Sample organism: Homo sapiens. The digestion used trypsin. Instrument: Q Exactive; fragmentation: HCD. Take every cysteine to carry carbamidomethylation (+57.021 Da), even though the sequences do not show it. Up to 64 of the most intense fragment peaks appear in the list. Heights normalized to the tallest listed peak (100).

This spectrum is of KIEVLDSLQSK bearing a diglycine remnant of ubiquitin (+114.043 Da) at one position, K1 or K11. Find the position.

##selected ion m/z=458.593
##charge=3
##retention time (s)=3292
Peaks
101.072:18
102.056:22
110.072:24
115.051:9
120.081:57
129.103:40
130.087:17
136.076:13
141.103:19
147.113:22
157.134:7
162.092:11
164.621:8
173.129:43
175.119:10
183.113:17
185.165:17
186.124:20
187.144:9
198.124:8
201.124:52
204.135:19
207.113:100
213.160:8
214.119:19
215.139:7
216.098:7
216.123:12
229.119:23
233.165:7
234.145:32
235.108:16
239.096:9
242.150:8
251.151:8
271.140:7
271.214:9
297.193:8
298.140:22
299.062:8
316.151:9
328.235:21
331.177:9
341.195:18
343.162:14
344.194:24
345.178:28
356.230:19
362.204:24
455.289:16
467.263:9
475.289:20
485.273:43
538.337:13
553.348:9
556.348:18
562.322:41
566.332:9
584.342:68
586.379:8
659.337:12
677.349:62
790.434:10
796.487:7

The modification is located at K1, i.e. K[GG]IEVLDSLQSK. The assignment to K1 agrees with b3 at 485.273, b4 at 584.342 and y6 at 677.349, while the assignment to K11 does not.

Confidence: almost certain
Explained peaks:
m/z 101.07: immonium Q
m/z 102.06: immonium E
m/z 129.10: y1-H2O
m/z 130.09: y1-NH3
m/z 147.11: y1
m/z 234.15: y2
m/z 298.14: internal-LDS-H2O
m/z 316.15: internal-LDS
m/z 328.24: a2
m/z 344.19: y3-H2O
m/z 345.18: y3-NH3
m/z 356.23: b2
m/z 362.20: y3
m/z 455.29: internal-IEVL
m/z 467.26: b3-H2O
m/z 475.29: y4
m/z 485.27: b3
m/z 556.35: a4
m/z 562.32: y5
m/z 566.33: b4-H2O
m/z 584.34: b4
m/z 659.34: y6-H2O
m/z 677.35: y6
m/z 790.43: y7